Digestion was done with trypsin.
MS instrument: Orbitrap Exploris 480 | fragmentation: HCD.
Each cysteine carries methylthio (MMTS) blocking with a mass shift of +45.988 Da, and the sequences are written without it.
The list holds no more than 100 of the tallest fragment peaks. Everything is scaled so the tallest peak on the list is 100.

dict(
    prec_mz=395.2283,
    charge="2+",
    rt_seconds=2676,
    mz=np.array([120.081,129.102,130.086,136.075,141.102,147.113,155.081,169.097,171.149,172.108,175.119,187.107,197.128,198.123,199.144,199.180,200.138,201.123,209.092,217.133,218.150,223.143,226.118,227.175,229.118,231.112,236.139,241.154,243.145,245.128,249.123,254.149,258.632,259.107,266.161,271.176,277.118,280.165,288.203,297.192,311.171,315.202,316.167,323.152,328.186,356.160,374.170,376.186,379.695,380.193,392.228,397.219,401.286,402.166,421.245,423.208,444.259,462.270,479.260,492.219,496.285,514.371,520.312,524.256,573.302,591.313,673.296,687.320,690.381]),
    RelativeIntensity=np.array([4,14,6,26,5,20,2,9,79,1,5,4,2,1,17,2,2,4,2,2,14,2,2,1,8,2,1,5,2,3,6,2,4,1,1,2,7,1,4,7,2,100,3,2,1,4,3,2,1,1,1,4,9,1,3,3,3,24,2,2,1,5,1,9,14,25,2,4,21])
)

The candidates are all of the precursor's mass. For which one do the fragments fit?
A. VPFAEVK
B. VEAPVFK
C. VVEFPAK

Answer C: VVEFPAK. b and y ion matches: 3 for A, 4 for B and 8 for C.

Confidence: 99%
Fragment assignments:
* 315.202 = y3
* 171.149 = a2
* 591.313 = y5
* 462.270 = y4
* 690.381 = y6
* 147.113 = y1
* 199.144 = b2
* 129.102 = y1-H2O
* 218.150 = y2
* 573.302 = y5-H2O
* 169.097 = int. PA
* 229.118 = int. VE
* 277.118 = int. EF
* 297.192 = y3-H2O
* 130.086 = y1-NH3
* 249.123 = int. EF-CO
* 141.102 = int. PA-CO
* 120.081 = imm(F)
* 356.160 = int. EFP-H2O
* 201.123 = y2-NH3
* 245.128 = int. FP
* 374.170 = int. EFP
* 316.167 = int. FPA
* 444.259 = y4-H2O
* 217.133 = int. FP-CO
* 200.138 = y2-H2O
* 376.186 = int. VEF
* 328.186 = b3
* 259.107 = int. EF-H2O